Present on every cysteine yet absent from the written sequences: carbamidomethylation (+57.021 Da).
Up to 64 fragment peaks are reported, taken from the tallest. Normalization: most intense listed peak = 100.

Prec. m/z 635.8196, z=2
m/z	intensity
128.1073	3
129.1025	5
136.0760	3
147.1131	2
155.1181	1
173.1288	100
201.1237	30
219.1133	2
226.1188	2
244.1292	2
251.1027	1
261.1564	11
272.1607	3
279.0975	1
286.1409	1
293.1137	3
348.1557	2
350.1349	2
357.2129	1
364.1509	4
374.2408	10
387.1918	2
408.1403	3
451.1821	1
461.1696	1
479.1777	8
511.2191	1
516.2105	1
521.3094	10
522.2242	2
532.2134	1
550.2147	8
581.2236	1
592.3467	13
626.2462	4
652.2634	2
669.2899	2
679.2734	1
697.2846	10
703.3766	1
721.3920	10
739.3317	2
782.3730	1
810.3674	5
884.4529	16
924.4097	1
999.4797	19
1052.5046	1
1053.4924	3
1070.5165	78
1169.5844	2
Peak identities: 147.1131 (y1); 261.1564 (y2); 374.2408 (y3); 521.3094 (y4); 592.3467 (y5); 721.3920 (y6); 884.4529 (y7); 999.4797 (y8); 1070.5165 (y9); 1169.5844 (y10); 201.1237 (b2); 272.1607 (b3); 387.1918 (b4); 129.1025 (y1-H2O); 244.1292 (y2-NH3); 357.2129 (y3-NH3); 703.3766 (y6-H2O); 1052.5046 (y9-H2O); 1053.4924 (y9-NH3); 173.1288 (a2); 219.1133 (AF internal); 251.1027 (DY-CO internal); 279.0975 (DY internal); 286.1409 (VAD internal); 293.1137 (YE internal); 348.1557 (EAF internal); 350.1349 (ADY internal); 364.1509 (YEA internal); 408.1403 (DYE internal); 479.1777 (ADYE internal); 511.2191 (YEAF internal); 136.0760 (immonium Y)
Proposed peptides:
- TVADYEAFLNK, probability 0.99
Modified residues: none
Elemental formula: C58H87N13O19
Calculated mass: 1269.6241 Da
Intensity explained: 87%
Bond coverage: 10 of 10
From protein: Protein disulfide-isomerase (LOC113501793, A0A7E5WEJ6)
Position in protein: 139-149
Organism: Trichoplusia ni
Order not shown by the fragments: none

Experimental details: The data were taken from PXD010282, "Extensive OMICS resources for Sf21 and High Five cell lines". Organisms in this study: Spodoptera frugiperda and Trichoplusia ni. Sample details: strain: High Five; material: cells; extract: tryptic peptides, high pH reversed-phase prefractionated; method: MaxQuant Andromeda peak list, HCD FTMS. The digestion used trypsin. Fragments with a clear isotope pattern were recalculated as singly charged ions.